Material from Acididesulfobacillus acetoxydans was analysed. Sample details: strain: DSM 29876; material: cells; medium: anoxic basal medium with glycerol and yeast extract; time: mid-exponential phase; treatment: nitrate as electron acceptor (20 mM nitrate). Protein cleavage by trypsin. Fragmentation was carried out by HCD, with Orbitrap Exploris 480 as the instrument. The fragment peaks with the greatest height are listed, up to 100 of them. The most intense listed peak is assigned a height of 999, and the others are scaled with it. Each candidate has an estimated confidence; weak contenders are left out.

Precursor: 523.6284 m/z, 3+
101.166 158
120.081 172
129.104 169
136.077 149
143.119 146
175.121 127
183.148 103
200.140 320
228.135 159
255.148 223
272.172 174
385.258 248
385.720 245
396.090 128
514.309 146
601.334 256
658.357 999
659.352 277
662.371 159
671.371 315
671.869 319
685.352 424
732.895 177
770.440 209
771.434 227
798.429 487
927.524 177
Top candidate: NLDRWLLGSELPR
Probability: 0.99
Formula: C70H113N21O20
Precursor mass error: +10.4 ppm
Intensity explained: 72%
Bonds covered: 9 of 12
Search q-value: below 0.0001
Source protein: Cobyrinate a,c-diamide synthase (cbiA, A0A8S0WZD9)
Position in protein: 60-72
Matched peaks:
175.12 y(1)
200.14 a(2)
228.14 b(2)
255.15 y(2)-NH3
272.17 y(2)
385.26 y(3)
514.31 y(4)
601.33 y(5)
658.36 y(6)
662.37 y(11)-H2O^2
671.37 y(11)^2
671.87 y(11)^2 iso1
685.35 b(5)
770.44 a(6)
771.43 y(7)
798.43 b(6)